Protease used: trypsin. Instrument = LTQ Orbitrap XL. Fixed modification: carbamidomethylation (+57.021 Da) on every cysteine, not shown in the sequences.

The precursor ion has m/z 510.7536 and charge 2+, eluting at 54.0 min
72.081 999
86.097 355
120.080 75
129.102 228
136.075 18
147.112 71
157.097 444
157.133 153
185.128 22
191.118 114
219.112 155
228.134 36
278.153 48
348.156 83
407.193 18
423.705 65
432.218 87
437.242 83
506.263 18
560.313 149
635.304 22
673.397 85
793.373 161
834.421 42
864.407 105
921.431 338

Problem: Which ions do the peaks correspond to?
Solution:
147.112 → y1+ +K
278.153 → y2+ +M
407.193 → y3+ +E
506.263 → y4+ +V
635.304 → y5+ +E
793.373 → y7+ +GT
864.407 → y8+ +A
921.431 → y9+ +G
157.097 → b2+ +VG
228.134 → b3+ +A
423.705 → y8-H2O++
129.102 → a2+
72.081 → imm V

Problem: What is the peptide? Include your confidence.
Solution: VGAGTEVEMK, probability 0.99

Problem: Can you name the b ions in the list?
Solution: b2 and b3.

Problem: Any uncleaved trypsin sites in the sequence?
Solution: There are none.